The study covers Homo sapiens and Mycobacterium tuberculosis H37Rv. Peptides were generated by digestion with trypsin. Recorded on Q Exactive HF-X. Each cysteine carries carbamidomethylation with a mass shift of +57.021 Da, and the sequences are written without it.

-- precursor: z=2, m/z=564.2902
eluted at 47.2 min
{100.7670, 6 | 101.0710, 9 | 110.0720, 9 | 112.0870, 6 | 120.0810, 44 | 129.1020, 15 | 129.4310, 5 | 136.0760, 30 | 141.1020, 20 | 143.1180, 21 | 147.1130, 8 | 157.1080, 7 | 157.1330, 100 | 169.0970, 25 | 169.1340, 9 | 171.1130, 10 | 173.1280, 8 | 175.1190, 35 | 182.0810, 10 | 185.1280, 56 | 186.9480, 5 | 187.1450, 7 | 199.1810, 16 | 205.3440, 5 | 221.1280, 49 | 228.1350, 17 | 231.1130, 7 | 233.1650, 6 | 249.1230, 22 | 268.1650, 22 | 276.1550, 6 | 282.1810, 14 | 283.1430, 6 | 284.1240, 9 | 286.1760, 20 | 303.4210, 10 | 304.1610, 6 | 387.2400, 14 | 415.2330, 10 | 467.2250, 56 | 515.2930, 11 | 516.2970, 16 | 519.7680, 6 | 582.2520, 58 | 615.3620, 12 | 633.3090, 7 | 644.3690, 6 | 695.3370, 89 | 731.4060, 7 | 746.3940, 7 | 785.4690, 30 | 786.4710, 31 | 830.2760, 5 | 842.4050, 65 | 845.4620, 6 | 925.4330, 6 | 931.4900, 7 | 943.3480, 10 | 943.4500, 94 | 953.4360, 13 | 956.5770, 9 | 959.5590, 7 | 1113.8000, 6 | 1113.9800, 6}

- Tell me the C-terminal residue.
  Arginine, symbol R.

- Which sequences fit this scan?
  ALTFIDYER
Match confidence: firm

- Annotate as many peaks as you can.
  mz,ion
112.0870,imm(R-NH3)
120.0810,imm(F)
136.0760,imm(Y)
157.1080,y1-H2O
157.1330,a2
175.1190,y1
185.1280,b2
221.1280,internal TF-CO
231.1130,internal TF-H2O
249.1230,internal TF
268.1650,b3-H2O
286.1760,b3
304.1610,y2
415.2330,b4-H2O
467.2250,y3
519.7680,y8-H2O 2+
582.2520,y4
695.3370,y5
842.4050,y6
925.4330,y7-H2O
943.4500,y7

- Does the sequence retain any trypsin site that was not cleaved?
  Count: 0.

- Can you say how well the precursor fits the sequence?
  Against the calculated m/z of 564.2902, the error is 0.0 ppm.